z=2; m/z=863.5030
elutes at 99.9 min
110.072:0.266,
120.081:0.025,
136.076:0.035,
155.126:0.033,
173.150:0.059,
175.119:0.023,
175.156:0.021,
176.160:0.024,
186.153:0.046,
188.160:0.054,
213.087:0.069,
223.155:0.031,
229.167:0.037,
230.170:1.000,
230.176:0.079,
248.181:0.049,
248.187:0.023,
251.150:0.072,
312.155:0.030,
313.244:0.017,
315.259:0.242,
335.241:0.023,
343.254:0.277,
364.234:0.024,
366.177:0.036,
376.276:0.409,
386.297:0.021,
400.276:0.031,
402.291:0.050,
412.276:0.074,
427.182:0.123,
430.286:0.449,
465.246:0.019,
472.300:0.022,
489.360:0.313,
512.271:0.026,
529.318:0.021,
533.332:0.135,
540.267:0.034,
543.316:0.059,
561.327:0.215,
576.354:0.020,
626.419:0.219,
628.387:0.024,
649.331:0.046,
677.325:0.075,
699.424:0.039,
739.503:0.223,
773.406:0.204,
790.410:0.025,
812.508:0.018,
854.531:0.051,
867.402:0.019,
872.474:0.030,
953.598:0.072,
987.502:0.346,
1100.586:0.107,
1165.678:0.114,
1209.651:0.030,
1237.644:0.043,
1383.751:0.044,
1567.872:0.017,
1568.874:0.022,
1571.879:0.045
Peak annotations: 376.276 = y1, 489.360 = y2, 626.419 = y3, 739.503 = y4, 854.531 = y5, 953.598 = y6, 1165.678 = y8, 1383.751 = y10, 343.254 = b1, 430.286 = b2, 561.327 = b3, 773.406 = b5, 872.474 = b6, 987.502 = b7, 1100.586 = b8, 1237.644 = b9, 412.276 = b2-H2O, 543.316 = b3-H2O, 315.259 = a1, 402.291 = a2, 533.332 = a3, 1209.651 = a9, 213.087 = internal PD, 223.155 = internal LH-CO, 251.150 = internal LH, 312.155 = internal PDV, 364.234 = internal LHL, 366.177 = internal DLH, 427.182 = internal PDVD, 465.246 = internal VDLH, 540.267 = internal PDVDL, 677.325 = internal PDVDLH, 110.072 = immonium H, 230.170 = whole tag
First choice: [+229.1629]-ISMPDVDLHLK[+229.1629]
Confidence: very high, 99%
Other contenders: none found
Calculated monoisotopic mass: 1724.9901 Da | Backbone bonds with an ion: 9 of 10 | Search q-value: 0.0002 | From protein: Neuroblast differentiation-associated protein AHNAK (AHNAK, Q09666) | Precursor neutral mass: 1724.991 Da | Order taken from the database: P4-D5
Probable second peptide in the scan: [+229.1629]-LGEVALLQGNHQIVEMC[+57.0215]YQR/3 at m/z 863.12, with 175.119 = y1, 400.276 = b2, 529.318 = b3, 628.387 = b4, 699.424 = b5, 812.508 = b6

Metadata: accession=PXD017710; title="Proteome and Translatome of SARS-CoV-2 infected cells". This sample is of Homo sapiens origin. Proteolytic enzyme: trypsin. Spectra from Q Exactive HF, fragmentation method HCD.